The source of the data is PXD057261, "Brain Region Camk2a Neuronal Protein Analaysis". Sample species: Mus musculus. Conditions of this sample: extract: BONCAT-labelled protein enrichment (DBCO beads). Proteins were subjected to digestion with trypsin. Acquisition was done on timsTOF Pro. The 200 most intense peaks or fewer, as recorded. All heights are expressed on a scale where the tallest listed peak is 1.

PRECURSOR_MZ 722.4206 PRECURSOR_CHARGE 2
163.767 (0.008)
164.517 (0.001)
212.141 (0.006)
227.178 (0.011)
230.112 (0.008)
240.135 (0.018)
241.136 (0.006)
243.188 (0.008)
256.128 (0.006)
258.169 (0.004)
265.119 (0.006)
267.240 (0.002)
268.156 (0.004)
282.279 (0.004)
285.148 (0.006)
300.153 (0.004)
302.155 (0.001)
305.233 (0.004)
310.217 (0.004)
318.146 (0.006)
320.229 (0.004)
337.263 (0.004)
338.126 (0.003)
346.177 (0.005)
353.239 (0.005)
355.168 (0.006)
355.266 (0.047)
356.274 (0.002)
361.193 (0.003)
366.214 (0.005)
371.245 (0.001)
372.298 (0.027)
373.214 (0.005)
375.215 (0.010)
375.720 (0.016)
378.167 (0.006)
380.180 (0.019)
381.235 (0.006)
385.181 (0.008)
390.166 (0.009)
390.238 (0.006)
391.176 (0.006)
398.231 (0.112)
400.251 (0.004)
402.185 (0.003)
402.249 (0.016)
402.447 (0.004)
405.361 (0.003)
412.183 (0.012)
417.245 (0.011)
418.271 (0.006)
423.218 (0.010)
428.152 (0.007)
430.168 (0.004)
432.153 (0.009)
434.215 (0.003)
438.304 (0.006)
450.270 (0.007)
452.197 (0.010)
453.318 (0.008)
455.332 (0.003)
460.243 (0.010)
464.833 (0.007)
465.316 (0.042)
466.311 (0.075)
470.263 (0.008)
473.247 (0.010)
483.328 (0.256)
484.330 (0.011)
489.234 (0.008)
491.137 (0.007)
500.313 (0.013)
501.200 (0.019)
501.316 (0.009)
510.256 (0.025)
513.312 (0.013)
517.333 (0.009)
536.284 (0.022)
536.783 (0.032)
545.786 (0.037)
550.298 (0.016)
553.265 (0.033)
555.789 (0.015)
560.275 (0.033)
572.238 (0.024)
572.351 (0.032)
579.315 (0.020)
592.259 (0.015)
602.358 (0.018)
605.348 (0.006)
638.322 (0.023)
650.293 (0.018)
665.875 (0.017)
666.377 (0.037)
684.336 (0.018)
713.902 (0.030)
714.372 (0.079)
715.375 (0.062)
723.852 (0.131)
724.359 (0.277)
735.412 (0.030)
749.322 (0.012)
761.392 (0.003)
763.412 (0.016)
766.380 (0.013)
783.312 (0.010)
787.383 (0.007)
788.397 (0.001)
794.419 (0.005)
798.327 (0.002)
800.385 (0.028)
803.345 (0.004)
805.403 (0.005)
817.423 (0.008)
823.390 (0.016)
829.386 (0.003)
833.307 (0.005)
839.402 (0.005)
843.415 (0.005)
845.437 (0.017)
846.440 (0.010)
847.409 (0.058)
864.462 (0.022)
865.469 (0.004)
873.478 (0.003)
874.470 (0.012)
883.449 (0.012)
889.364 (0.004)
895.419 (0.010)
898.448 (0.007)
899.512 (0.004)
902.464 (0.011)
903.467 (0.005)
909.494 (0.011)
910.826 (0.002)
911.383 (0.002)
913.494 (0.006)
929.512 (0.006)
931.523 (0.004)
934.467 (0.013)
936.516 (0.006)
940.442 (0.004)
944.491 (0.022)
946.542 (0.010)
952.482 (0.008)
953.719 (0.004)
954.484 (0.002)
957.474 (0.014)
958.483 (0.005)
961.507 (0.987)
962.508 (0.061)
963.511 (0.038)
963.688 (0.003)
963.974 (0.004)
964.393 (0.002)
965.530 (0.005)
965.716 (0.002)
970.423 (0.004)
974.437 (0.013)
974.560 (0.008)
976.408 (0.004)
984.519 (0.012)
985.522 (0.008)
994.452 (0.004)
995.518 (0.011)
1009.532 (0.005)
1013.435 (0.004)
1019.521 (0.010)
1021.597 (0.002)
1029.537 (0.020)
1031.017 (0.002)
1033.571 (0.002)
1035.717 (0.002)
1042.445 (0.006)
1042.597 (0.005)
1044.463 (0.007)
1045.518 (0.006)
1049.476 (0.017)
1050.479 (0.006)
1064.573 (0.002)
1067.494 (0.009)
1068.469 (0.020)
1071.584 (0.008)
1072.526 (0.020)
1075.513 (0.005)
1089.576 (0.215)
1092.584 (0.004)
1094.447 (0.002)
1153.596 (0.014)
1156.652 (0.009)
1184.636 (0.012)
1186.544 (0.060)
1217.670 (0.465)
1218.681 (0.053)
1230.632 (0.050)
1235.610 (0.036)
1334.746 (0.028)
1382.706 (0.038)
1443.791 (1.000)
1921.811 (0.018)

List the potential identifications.
IIKQPEYAVVQR
Probability correct: 0.99

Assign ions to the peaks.
402.249 y3 | 572.351 y5 | 735.412 y6 | 864.462 y7 | 961.507 y8 | 1089.576 y9 | 1217.670 y10 | 665.875 y11²⁺ | 227.178 b2 | 355.266 b3 | 483.328 b4 | 1042.597 b9 | 944.491 y8-NH3 | 1072.526 y9-NH3 | 536.284 y9-H2O²⁺ | 536.783 y9-NH3²⁺ | 337.263 b3-H2O | 465.316 b4-H2O | 466.311 b4-NH3 | 455.332 a4 | 713.902 precursor-NH3²⁺ | 390.166 internal PEY | 560.275 internal PEYAV | 484.330 b4 M+1 | 865.469 y7 M+1 | 962.508 y8 M+1 | 963.511 y8 M+2 | 1218.681 y10 M+1